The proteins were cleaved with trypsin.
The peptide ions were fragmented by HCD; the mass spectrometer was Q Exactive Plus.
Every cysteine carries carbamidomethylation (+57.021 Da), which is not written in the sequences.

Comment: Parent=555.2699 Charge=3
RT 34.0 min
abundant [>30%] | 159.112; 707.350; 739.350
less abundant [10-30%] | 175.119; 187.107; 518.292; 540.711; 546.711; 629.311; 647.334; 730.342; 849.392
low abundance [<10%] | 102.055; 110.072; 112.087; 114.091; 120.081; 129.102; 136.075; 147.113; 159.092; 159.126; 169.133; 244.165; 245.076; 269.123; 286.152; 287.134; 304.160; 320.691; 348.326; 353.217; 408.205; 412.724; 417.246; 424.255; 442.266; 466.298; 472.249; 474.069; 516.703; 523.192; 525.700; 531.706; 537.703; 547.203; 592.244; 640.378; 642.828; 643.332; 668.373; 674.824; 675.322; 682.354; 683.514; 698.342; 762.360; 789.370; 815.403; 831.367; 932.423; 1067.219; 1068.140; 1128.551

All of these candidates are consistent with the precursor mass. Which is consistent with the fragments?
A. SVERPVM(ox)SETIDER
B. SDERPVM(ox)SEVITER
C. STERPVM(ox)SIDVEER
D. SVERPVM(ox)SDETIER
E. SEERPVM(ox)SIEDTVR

The peptide is SVERPVM(ox)SDETIER (D). Tally of matched b and y ions: 11 for A, 4 for B, 2 for C, 14 for D and 3 for E.

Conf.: 0.99
Fragment ions: {"102.055": "E immonium", "112.087": "R-NH3 immonium", "159.112": "a(2)", "175.119": "y(1)", "187.107": "b(2)", "245.076": "int(DE)", "286.152": "y(2)-H2O", "287.134": "y(2)-NH3", "304.160": "y(2)", "408.205": "b(7)++", "417.246": "y(3)", "472.249": "b(4)", "518.292": "y(4)", "640.378": "a(6)", "642.828": "y(11)-CH4SO++", "643.332": "y(11)-CH4SO++ isotope", "647.334": "y(5)", "668.373": "b(6)", "674.824": "y(11)++", "675.322": "y(11)++ isotope", "707.350": "y(12)-CH4SO++", "730.342": "y(12)-H2O++", "739.350": "y(12)++", "762.360": "y(6)", "815.403": "b(7)", "849.392": "y(7)", "932.423": "y(8)-CH4SO", "1128.551": "y(10)-CH4SO"}